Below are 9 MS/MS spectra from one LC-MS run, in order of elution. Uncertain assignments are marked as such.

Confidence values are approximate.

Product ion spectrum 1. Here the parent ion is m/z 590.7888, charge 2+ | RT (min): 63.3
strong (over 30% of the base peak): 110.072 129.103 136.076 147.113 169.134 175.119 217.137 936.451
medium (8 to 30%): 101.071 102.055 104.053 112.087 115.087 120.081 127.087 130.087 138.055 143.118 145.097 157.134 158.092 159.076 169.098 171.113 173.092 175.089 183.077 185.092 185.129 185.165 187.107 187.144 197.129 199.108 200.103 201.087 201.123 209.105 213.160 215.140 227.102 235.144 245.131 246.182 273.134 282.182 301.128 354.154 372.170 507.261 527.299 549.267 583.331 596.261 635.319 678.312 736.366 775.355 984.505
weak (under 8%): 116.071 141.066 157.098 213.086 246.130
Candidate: IMAETGASC[Propionamide]VK
Estimated confidence: moderate
Also possible: none
Peak annotations: 102.055: imm E, 104.053: imm M, 129.103: y1-H2O, 130.087: y1-NH3, 147.113: y1, 217.137: a2, 245.131: b2, 246.182: y2, 507.261: y4, 635.319: y6, 736.366: y7, 936.451: y9

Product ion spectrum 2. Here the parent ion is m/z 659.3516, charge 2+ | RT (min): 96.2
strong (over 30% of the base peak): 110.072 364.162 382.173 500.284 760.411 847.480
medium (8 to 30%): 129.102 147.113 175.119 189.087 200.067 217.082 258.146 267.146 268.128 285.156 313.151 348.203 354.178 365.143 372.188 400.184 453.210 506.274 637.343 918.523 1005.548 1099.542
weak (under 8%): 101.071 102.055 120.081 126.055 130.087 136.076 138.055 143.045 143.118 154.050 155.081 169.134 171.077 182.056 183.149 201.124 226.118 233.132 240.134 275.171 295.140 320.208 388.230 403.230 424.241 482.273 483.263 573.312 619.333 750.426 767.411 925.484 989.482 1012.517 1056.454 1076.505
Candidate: [Formyl]-NGLSAPLHPGAQK
Estimated confidence: strong
Also possible: none
Peak annotations: 101.071: imm Q, 110.072: imm H, 129.102: y1-H2O, 130.087: y1-NH3, 143.045: b1, 147.113: y1, 155.081: int PG, 182.056: b2-H2O, 200.067: b2, 201.124: int LS, 226.118: int PGA, 258.146: y2-NH3, 275.171: y2, 285.156: a3, 295.140: b3-H2O, 313.151: b3, 348.203: int PLH, 354.178: int PGAQ, 372.188: a4, 382.173: b4-H2O, 400.184: b4, 403.230: y4, 424.241: y8++, 453.210: b5-H2O, 500.284: y5, 573.312: int PLHPGA, 637.343: y6, 750.426: y7, 847.480: y8, 918.523: y9, 1005.548: y10

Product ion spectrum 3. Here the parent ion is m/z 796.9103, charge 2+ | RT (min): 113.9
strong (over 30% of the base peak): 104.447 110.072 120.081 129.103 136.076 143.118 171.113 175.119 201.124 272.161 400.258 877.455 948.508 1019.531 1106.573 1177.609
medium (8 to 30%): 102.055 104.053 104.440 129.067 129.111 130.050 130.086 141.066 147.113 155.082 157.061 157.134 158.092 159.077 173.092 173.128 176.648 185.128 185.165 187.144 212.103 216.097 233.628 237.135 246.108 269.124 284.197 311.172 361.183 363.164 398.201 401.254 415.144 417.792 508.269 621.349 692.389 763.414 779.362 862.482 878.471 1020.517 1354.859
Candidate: GLSSAASAANAAID[Dehydrated]HVR
Estimated confidence: strong
Also possible: none
Peak annotations: 110.072: imm H, 141.066: int SA-H2O, 143.118: a2, 157.134: int AI-CO, 158.092: y1-NH3, 159.077: int SA, 171.113: b2, 173.128: int LS-CO, 175.119: y1, 185.128: int AI, 201.124: int LS, 237.135: int HV, 246.108: int SSA, 398.201: b5-H2O, 508.269: y4, 621.349: y5, 692.389: y6, 763.414: y7, 877.455: y8, 948.508: y9, 1019.531: y10, 1106.573: y11, 1177.609: y12

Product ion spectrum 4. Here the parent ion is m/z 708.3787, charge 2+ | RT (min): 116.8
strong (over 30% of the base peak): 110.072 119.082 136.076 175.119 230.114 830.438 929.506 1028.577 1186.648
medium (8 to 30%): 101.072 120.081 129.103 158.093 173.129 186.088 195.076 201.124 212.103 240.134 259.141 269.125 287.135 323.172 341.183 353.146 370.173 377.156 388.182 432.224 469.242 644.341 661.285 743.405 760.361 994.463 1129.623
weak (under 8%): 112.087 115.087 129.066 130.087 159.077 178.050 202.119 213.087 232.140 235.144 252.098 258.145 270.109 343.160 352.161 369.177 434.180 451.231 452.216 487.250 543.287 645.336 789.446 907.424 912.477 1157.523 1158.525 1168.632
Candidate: TQGTVVSVTD[Dehydrated]GITR
Estimated confidence: strong
Also possible: none
Peak annotations: 101.072: imm Q, 112.087: imm R-NH3, 158.093: y1-NH3, 159.077: int GT, 173.129: int TV-CO, 175.119: y1, 186.088: int QG, 201.124: int TV, 202.119: a2, 212.103: b2-H2O, 213.087: b2-NH3, 230.114: b2, 240.134: int GTV-H2O, 258.145: int GTV, 259.141: a3, 269.125: b3-H2O, 270.109: b3-NH3, 287.135: b3, 369.177: int TD[Dehydrated]GI, 370.173: b4-H2O, 388.182: b4, 469.242: b5-H2O, 487.250: b5, 543.287: y5, 644.341: y6, 743.405: y7, 830.438: y8, 912.477: y9-NH3, 929.506: y9, 1028.577: y10, 1129.623: y11, 1168.632: y12-H2O, 1186.648: y12

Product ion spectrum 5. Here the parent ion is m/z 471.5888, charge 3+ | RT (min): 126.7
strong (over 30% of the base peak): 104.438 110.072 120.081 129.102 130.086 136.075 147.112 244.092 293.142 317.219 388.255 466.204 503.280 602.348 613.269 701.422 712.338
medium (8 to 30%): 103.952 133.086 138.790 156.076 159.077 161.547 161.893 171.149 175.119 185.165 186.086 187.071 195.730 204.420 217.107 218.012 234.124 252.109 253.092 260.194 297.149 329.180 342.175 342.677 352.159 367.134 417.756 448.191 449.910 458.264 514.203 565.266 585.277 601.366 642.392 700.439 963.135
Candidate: VDHNFVVVN[Deamidated]AGLK
Estimated confidence: very strong
Also possible: none
Peak annotations: 110.072: imm H, 120.081: imm F, 129.102: y1-H2O, 130.086: y1-NH3, 147.112: y1, 159.077: int N[Deamidated]A-CO, 187.071: int N[Deamidated]A, 244.092: int N[Deamidated]AG, 252.109: int HN, 253.092: int DH, 260.194: y2, 317.219: y3, 352.159: b3, 367.134: int DHN, 388.255: y4, 448.191: b4-H2O, 466.204: b4, 503.280: y5, 514.203: int DHNF, 585.277: a5, 602.348: y6, 613.269: b5, 701.422: y7, 712.338: b6

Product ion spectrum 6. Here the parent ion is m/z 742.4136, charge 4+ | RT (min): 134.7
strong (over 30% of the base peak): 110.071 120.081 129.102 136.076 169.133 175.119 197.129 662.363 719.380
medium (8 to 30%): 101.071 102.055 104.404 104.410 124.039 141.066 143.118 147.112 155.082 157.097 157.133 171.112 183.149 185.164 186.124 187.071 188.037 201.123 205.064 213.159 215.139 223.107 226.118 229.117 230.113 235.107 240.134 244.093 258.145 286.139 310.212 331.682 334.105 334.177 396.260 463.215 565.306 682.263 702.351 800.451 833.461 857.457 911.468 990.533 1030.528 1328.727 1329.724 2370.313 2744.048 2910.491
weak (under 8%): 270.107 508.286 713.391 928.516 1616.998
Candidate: GM[Oxidation]EKPLGKPVIVENKPGALGTIGPGYVAR via the M+2 peak
Estimated confidence: moderate
Also possible: GM[Oxidation]EKPLGKPVIVEN[Deamidated]KPGALGTIGPGYVAR via the M+1 peak [very weak]
Peak annotations for the leading candidate: 102.055: imm E, 136.076: imm Y, 141.066: b2-CH4SO, 175.119: y1, 205.064: b2, 226.118: int PGA, 270.107: b3-CH4SO, 310.212: int PVI, 331.682: y6++, 334.105: b3, 334.177: int YVA, 396.260: int KPLG, 508.286: y4, 565.306: y5, 662.363: y6, 702.351: y7-NH3, 719.380: y7, 857.457: b8, 990.533: y10, 1328.727: y14, 1329.724: y14 iso1

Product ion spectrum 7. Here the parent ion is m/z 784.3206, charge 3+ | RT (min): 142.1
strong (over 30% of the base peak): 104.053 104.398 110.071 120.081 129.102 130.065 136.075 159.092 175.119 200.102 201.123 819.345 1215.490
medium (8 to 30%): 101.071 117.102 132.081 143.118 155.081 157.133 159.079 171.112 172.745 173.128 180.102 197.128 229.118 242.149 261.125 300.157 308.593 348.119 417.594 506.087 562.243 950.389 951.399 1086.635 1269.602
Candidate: LGETHDGSATMDWMEQEQ[Deamidated]ER
Estimated confidence: moderate
Also possible: LGETHDGSATMDWMEQ[Deamidated]EQER [very weak]
Peak annotations for the leading candidate: 101.071: imm Q, 104.053: imm M, 110.071: imm H, 143.118: a2, 159.092: imm W, 171.112: b2, 175.119: y1, 300.157: b3, 348.119: int TMD, 562.243: y4, 819.345: y6, 950.389: y7, 951.399: b10-H2O, 1215.490: b12

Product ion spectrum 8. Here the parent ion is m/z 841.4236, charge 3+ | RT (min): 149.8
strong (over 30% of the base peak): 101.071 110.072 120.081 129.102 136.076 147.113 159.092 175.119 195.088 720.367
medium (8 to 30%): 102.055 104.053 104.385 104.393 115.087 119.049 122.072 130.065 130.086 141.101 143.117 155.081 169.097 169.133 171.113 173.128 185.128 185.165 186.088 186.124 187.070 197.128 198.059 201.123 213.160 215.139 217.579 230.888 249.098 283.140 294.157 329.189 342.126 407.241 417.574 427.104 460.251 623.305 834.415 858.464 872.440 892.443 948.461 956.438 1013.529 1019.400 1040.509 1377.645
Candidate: HGVLPLGTM[Oxidation]GHEYLQAC[Carbamidomethyl]QALGPR via the M+1 peak
Estimated confidence: moderate
Also possible: none
Peak annotations: 101.071: imm Q, 102.055: imm E, 104.053: imm M, 110.072: imm H, 136.076: imm Y, 175.119: y1, 195.088: b2, 294.157: b3, 342.126: int M[Oxidation]GH, 407.241: b4, 623.305: b12++, 872.440: y8

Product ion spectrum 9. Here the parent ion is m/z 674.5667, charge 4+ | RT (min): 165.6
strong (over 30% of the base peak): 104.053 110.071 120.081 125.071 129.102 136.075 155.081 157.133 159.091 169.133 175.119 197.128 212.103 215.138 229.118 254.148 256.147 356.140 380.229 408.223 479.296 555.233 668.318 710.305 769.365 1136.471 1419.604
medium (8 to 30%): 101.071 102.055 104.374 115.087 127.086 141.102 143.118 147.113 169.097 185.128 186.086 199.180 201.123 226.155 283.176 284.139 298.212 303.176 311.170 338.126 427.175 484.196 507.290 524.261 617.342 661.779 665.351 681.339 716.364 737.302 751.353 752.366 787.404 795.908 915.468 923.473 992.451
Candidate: SMHAGALTPGGPVVPWGSGNHC[Carbamidomethyl]AMFR via the M+1 peak
Estimated confidence: strong
Also possible: none
Peak annotations: 104.053: imm M, 110.071: imm H, 120.081: imm F, 159.091: imm W, 175.119: y1, 212.103: int PGG, 254.148: int GPV, 311.170: int GGPV, 338.126: b3-H2O, 356.140: b3, 408.223: int PGGPV, 427.175: b4, 484.196: b5, 507.290: int PGGPVV, 524.261: y4, 555.233: b6, 661.779: y11++, 668.318: b7, 710.305: y12++, 751.353: b8-H2O, 769.365: b8, 1136.471: y10, 1419.604: y12

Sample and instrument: This sample is of Bordetella bronchiseptica origin. French press lysis; ultracentrifugation into soluble and insoluble fractions; short SDS-PAGE stacking, one gel slice per sample, in-gel trypsin digestion; nanoLC C18 500 mm, 170 min gradient; Q Exactive HCD top-15 DDA. Conditions of this sample: material: cells; medium: Stainer-Scholte medium. The protein sample was treated with trypsin for digestion. The instrument in this experiment was Q Exactive.